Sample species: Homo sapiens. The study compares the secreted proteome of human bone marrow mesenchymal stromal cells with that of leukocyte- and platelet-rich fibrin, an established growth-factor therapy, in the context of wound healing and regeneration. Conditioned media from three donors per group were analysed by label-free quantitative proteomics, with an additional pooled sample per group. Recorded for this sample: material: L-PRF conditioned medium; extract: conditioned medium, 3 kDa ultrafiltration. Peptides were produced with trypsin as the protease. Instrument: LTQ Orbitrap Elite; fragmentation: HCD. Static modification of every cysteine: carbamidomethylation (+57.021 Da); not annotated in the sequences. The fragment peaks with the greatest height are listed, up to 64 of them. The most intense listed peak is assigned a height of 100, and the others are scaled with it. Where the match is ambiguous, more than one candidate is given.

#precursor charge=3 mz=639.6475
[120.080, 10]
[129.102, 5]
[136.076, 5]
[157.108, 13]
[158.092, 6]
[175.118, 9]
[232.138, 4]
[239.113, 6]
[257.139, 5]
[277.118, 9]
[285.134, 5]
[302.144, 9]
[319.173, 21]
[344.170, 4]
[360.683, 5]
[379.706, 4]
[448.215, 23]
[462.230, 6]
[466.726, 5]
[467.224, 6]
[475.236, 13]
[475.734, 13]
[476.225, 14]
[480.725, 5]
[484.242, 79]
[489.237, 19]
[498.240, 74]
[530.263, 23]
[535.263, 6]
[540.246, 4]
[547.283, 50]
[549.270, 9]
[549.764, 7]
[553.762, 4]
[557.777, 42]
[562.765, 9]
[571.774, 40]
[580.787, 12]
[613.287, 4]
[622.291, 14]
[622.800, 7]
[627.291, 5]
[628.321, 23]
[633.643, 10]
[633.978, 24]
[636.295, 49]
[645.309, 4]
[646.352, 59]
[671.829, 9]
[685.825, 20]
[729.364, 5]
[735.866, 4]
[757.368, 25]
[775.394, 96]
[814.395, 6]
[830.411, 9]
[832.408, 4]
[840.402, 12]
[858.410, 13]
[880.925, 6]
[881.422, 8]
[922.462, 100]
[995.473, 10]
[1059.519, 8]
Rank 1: RPMKDETHFEVVESGR 99%
Modified residues: none
Formula: C81H129N25O27S
Calculated monoisotopic mass: 1915.9210 Da
Matched intensity: 71%
Bond coverage: 12 of 15
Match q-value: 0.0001
Protein match: von Willebrand factor (VWF, P04275)
Residues: 945-960
Organism: Homo sapiens
Observed mass: 1915.921 Da
Stretches of unproven order: P2-D5
Labelled peaks: 922.462: y8 | 775.394: y7 | 498.240: b8^2 | 646.352: y6 | 547.283: y5 | 636.295: b10^2 | 571.774: b9^2 | 757.368: b6 | 628.321: b5 | 448.215: y4 | 530.263: y9^2 | 319.173: y3 | 685.825: b11^2 | 489.237: b8-H2O^2 | 858.410: b7 | 157.108: y1-H2O | 580.787: y10^2 | 840.402: b7-H2O | 633.643: parent-H2O^3 | 120.080: F immonium | 995.473: b8 | 562.765: b9-H2O^2 | 175.118: y1 | 302.144: y3-NH3 | 277.118: int(FE) | 1059.519: y9 | 881.422: y15^2 13C | 239.113: int(TH) | 158.092: y1-NH3 | 880.925: y15^2 | 257.139: int(HF-CO) | 285.134: int(HF) | 627.291: b10-H2O^2 | 232.138: y2 | 645.309: y11^2